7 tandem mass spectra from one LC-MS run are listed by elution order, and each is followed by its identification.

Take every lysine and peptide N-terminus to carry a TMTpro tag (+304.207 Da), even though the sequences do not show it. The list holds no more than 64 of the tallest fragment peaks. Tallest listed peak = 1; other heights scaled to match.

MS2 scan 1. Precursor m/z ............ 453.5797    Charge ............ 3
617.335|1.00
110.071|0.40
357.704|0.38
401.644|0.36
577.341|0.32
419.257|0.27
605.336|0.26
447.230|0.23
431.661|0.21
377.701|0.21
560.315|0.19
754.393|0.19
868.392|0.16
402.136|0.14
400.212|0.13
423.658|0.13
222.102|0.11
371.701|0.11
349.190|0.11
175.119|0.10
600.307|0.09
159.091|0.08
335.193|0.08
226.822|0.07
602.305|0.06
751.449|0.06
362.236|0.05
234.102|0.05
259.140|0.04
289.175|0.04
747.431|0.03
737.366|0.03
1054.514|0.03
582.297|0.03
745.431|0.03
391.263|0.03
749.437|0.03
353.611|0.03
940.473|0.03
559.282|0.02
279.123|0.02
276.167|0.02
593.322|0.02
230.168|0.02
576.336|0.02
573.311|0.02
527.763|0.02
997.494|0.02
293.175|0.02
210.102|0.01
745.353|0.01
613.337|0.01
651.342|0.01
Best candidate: GGWHGLGNTR
ID confidence: 99%
Marked peaks:
y1	175.119
y2	276.167
y4	447.230
y5	560.315
y6	617.335
y7	754.393
y7(2+)	377.701
y8	940.473
y9	997.494
b1	362.236
b2	419.257
b3	605.336
b4(2+)	371.701
b5(2+)	400.212
y2-NH3	259.140
y6-NH3	600.307
y7-NH3	737.366
a2	391.263
a3	577.341
H immonium	110.071
W immonium	159.091

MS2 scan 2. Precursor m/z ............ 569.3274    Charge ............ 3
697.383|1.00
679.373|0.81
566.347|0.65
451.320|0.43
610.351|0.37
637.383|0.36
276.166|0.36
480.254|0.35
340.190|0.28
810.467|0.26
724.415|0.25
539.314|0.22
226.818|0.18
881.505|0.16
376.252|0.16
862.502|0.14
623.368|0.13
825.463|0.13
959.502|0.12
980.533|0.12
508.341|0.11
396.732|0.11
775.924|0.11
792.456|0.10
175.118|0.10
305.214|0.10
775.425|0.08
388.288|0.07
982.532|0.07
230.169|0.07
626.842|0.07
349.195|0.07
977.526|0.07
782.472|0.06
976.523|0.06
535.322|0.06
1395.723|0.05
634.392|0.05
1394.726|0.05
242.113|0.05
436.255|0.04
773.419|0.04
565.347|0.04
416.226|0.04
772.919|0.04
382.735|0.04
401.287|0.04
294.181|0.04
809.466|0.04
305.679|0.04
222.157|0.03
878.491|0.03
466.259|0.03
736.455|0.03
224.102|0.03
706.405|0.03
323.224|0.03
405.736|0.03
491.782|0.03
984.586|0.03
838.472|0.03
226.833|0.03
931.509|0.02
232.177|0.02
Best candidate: AYASLATSADK
ID confidence: 99%
Marked peaks:
y1	451.320
y2	566.347
y3	637.383
y4	724.415
y5	825.463
b1	376.252
b2	539.314
b3	610.351
b4	697.383
b5	810.467
b6	881.505
y4-H2O	706.405
y6-H2O	878.491
b4-H2O	679.373
b5-H2O	792.456
a5	782.472
intact tag	305.214

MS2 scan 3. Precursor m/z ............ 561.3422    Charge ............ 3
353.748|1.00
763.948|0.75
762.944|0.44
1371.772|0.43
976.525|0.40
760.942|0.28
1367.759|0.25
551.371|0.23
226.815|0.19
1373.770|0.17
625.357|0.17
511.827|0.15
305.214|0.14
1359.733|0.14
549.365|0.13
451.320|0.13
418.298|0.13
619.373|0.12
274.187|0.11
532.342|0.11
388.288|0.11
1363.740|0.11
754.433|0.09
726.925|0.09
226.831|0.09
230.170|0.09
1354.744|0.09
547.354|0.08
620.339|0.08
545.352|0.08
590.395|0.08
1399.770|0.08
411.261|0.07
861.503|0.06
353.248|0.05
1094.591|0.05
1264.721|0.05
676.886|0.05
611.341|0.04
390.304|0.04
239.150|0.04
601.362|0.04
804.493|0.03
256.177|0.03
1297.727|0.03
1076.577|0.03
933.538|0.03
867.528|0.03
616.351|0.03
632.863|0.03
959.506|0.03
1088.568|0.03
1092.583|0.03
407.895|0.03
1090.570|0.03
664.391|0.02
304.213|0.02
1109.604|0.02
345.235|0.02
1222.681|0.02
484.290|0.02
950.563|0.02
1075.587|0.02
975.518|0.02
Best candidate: LNSLEDVRK
ID confidence: 99%
Marked peaks:
y1	451.320
y2(2+)	304.213
y3(2+)	353.748
y4(2+)	411.261
y5	950.563
y8	1264.721
y8(2+)	632.863
b1	418.298
b2	532.342
b3	619.373
b5	861.503
b6	976.525
b7	1075.587
b8(2+)	616.351
y2-NH3	590.395
y3-NH3(2+)	345.235
y4-NH3	804.493
y5-NH3	933.538
b3-H2O	601.362
b6-NH3	959.506
a1	390.304
intact tag	305.214

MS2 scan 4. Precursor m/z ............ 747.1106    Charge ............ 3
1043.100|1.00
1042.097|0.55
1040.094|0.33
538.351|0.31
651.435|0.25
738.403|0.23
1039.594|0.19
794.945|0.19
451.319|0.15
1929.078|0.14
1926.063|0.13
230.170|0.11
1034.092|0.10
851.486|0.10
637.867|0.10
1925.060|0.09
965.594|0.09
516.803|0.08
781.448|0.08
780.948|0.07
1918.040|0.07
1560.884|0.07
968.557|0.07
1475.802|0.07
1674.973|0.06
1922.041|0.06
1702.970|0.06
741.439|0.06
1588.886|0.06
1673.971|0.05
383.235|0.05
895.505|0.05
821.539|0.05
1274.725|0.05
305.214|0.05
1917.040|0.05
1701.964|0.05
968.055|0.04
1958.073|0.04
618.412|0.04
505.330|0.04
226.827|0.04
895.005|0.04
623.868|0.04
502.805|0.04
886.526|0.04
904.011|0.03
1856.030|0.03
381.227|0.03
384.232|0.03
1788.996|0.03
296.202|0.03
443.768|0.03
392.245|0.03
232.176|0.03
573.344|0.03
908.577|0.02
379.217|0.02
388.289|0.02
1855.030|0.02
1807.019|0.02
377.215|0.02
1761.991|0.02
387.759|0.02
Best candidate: SLLREEIEGSGILSK
ID confidence: 99%
Marked peaks:
y1	451.319
y2	538.351
y3	651.435
y5	821.539
y6	908.577
y7	965.594
b1	392.245
b2	505.330
b3	618.412
b4(2+)	387.759
b6(2+)	516.803
b7(2+)	573.344
b8	1274.725
b8(2+)	637.867
b11	1475.802
b11(2+)	738.403
b12	1588.886
b12(2+)	794.945
b13	1701.964
b13(2+)	851.486
b14	1788.996
b14(2+)	895.005
b5-NH3	886.526
b5-NH3(2+)	443.768
a12	1560.884
a13	1673.971
prec-NH3(3+)	741.439
intact tag	305.214
b14(2+) M+1	895.505
a13 M+1	1674.973
b13 M+1	1702.970

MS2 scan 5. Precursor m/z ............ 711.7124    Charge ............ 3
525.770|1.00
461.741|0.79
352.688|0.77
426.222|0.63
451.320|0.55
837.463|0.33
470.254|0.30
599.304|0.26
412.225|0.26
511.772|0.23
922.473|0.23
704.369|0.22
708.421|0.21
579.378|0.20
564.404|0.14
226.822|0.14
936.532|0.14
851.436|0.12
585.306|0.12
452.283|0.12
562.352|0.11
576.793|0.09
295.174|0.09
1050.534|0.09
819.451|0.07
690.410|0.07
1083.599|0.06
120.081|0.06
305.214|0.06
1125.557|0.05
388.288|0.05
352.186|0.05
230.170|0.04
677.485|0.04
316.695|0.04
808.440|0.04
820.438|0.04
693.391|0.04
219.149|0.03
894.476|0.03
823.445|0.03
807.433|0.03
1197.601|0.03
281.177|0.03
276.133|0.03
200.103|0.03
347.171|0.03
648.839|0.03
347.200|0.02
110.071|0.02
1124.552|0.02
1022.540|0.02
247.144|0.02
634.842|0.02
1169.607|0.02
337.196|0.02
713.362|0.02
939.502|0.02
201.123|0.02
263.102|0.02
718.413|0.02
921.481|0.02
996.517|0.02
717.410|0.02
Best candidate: FHDFAQFVEEQK
ID confidence: 99%
Marked peaks:
y1	451.320
y2	579.378
y3	708.421
y4	837.463
y5	936.532
y6	1083.599
b1	452.283
b2(2+)	295.174
b3	704.369
b3(2+)	352.688
b4	851.436
b4(2+)	426.222
b5	922.473
b5(2+)	461.741
b6	1050.534
b6(2+)	525.770
b7	1197.601
b7(2+)	599.304
b8(2+)	648.839
b9(2+)	713.362
y2-NH3	562.352
y3-H2O	690.410
y4-H2O	819.451
y4-NH3	820.438
a4	823.445
a5	894.476
a6	1022.540
a7	1169.607
int(AQ)	200.103
int(FV-CO)	219.149
int(FV)	247.144
int(DF)	263.102
int(QF)	276.133
int(FAQ)	347.171
H immonium	110.071
F immonium	120.081
intact tag	305.214
Likely interfering peptide: M[+15.9949]QLNSTEISELIK [z=3] - y2 564.404, y3 677.485, b3 693.391, b4 807.433, b7 1124.552

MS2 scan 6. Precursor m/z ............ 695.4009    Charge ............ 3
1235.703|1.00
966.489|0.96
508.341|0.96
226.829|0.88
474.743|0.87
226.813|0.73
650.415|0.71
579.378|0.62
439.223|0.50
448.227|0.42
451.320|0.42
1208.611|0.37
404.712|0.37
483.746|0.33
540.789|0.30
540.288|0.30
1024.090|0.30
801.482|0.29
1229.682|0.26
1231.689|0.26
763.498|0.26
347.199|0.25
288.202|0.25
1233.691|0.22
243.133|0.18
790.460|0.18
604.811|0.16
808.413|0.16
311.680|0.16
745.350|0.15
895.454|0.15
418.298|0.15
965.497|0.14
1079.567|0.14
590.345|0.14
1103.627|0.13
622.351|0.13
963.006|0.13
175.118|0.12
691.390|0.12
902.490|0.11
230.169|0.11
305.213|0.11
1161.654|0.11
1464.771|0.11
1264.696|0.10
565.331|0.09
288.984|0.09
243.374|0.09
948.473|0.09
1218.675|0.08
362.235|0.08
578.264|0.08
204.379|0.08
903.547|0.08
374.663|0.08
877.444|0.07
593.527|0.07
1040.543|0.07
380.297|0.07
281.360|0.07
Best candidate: M[+15.9949]LGADSALEIIAAGK
ID confidence: 99%
Marked peaks:
y1	451.320
y2	508.341
y3	579.378
y4	650.415
y5	763.498
b2	565.331
b3	622.351
b5	808.413
b6	895.454
b7	966.489
b8	1079.567
b9	1208.611
b6-H2O	877.444
b7-CH4SO	902.490
b7-H2O	948.473
intact tag	305.213
Likely interfering peptide: GIDTVLAELR [z=2] - y1 175.118, y2 288.202, b3 590.345, b4 691.390, b5 790.460, y7 801.482, b6 903.547, b8 1103.627

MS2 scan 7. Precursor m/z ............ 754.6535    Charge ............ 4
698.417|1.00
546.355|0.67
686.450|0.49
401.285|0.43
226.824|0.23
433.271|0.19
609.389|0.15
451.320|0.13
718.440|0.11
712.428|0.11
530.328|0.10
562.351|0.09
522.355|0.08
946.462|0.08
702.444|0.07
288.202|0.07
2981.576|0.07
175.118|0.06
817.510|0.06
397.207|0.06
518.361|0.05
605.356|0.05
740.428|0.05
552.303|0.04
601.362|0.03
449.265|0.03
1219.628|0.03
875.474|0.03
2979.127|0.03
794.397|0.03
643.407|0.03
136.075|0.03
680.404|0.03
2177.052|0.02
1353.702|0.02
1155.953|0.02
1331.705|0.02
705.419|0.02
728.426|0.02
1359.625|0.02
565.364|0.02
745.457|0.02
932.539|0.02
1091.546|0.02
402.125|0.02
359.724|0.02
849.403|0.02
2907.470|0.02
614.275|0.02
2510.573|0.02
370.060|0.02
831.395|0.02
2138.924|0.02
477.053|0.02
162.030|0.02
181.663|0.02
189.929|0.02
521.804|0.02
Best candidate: NSVLVDNGDLIQGSPLADYMSAK
ID confidence: 90%
Marked peaks:
y1	451.320
y2	522.355
y3	609.389
y4	740.428
b3	605.356
b4	718.440
b5	817.510
b6	932.539
b10	1331.705
y18-NH3(2+)	1091.546
Y immonium	136.075

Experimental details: The proteins were cleaved with trypsin. Measured on Orbitrap Fusion Lumos.